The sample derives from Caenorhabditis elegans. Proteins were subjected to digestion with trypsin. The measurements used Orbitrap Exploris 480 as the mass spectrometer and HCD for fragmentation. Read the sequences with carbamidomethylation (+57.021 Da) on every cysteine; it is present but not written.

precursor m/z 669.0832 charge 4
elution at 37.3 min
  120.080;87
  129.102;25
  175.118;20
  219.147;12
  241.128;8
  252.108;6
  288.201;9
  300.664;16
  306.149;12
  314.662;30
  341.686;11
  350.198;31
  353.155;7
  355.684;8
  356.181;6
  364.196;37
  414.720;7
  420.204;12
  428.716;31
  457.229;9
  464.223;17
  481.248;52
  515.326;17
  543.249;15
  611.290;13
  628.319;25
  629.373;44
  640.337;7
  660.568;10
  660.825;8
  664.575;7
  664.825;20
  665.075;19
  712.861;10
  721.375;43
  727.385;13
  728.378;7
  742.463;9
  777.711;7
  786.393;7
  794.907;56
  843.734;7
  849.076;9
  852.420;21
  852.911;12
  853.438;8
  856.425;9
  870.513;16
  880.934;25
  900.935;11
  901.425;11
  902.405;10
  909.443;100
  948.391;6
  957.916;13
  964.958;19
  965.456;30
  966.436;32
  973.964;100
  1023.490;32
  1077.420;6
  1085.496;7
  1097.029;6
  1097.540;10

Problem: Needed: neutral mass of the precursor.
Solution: First m/z − 1.00728, then × 4: 2672.304 Da.

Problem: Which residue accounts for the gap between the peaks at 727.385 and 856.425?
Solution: Taking the difference yields 129.040, in agreement with glutamate (E), residue mass 129.043.

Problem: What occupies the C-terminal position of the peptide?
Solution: Residue: arginine (R).

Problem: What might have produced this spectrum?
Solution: {"KTNHFVEGGDFGNREDQINNLLR": "99%"}

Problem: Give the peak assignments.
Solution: 120.080 (immonium F); 175.118 (y1); 241.128 (b4^2+); 252.108 (NH internal); 288.201 (y2); 306.149 (b5-17^2+); 314.662 (b5^2+); 353.155 (TNH internal); 355.684 (b6-17^2+); 364.196 (b6^2+); 420.204 (b7-17^2+); 428.716 (b7^2+); 457.229 (b8^2+); 464.223 (b4-17); 481.248 (b4); 515.326 (y4); 543.249 (b10^2+); 611.290 (b5-17); 628.319 (b5); 629.373 (y5); 664.575 (p-18^4+); 664.825 (p-17^4+); 665.075 (p-17^4+ isotope); 712.861 (y12-17^2+); 721.375 (y12^2+); 727.385 (b6); 786.393 (y13-17^2+); 794.907 (y13^2+); 849.076 (y22^3+); 852.420 (y14^2+); 856.425 (b7); 870.513 (y7); 880.934 (y15^2+); 900.935 (y16-17^2+); 902.405 (b16^2+); 909.443 (y16^2+); 957.916 (b17-17^2+); 964.958 (y17-18^2+); 965.456 (y17-17^2+); 966.436 (b17^2+); 973.964 (y17^2+); 1023.490 (y18^2+); 1085.496 (b10); 1097.029 (y19^2+); 1097.540 (y9-17)

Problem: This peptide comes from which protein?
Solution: Large ribosomal subunit protein uL30 (rpl-7, O01802), residues 219 to 241.

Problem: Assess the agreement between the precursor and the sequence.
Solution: Using the theoretical m/z of 669.0837, one obtains an error of -0.7 ppm.